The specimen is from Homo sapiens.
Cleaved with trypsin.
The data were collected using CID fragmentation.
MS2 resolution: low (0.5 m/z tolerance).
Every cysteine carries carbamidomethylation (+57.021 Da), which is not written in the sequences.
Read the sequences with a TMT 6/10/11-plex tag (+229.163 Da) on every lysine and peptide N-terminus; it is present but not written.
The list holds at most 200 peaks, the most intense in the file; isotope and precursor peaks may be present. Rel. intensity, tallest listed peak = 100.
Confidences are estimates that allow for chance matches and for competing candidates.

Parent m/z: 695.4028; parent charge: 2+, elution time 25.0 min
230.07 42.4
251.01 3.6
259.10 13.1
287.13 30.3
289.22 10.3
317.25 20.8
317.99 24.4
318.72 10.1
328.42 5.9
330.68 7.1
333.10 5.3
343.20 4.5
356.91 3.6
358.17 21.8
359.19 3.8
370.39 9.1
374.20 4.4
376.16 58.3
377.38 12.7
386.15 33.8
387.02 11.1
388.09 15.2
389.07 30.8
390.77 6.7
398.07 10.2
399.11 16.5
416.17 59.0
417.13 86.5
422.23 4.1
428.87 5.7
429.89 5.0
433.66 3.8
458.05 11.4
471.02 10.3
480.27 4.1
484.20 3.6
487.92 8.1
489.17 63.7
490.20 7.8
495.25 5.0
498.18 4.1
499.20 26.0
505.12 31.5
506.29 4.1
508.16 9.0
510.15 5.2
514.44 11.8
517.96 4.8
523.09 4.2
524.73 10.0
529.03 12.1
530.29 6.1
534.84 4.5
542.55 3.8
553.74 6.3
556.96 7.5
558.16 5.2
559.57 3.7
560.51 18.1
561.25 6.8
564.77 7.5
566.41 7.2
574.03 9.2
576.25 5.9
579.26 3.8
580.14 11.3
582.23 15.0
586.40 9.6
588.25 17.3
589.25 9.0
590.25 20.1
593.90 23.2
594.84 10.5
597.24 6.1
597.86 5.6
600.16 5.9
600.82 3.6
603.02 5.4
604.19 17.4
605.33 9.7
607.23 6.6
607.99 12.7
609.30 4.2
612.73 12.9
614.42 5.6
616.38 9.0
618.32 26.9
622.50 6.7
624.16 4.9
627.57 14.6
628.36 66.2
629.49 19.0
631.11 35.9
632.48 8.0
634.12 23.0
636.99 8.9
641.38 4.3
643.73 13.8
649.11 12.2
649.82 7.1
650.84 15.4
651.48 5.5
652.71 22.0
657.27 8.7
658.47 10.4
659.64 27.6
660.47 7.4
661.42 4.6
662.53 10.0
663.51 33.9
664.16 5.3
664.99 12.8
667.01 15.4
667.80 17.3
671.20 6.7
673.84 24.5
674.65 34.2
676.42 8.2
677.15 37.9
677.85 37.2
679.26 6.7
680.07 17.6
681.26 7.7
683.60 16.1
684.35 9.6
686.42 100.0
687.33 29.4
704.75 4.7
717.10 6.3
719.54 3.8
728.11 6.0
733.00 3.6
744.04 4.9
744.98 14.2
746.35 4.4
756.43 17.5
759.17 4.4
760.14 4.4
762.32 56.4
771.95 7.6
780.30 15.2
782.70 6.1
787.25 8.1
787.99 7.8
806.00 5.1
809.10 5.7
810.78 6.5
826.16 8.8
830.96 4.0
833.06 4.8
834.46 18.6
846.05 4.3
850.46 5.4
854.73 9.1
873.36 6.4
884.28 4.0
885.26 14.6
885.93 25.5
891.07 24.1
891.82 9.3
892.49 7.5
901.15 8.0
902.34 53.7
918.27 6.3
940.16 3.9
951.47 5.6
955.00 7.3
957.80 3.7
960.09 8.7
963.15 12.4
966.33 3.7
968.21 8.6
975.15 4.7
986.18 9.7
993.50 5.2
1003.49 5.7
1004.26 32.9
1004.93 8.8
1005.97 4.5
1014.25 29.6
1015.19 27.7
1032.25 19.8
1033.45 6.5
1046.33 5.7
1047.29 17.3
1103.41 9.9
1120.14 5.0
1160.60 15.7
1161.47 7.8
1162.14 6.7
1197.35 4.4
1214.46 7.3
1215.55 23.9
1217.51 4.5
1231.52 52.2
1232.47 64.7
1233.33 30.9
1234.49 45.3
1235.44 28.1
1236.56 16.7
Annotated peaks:
376.16,y1 +K
505.12,y2 +E
634.12,y3 +E
762.32,y4 +Q
1004.26,y6 +LE
1103.41,y7 +V
287.13,b1 +G
386.15,b2 +V
499.20,b3 +L
628.36,b4 +E
756.43,b5 +Q
885.26,b6 +E
873.36,y5-H2O
259.10,a1
358.17,a2 or y1-H2O
686.42,precursor-H2O^2
387.02,b2 13C
506.29,y2 13C
629.49,b4 13C
Top hit: GVLEQEEK (firm)
Modifications: only the fixed ones
Formula: C55[13C]8H106N12[15N]2O20
Share of listed intensity explained: 20%
Bond coverage: 7 of 7
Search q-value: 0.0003
Species: Homo sapiens
Neutral mass: 1388.791 Da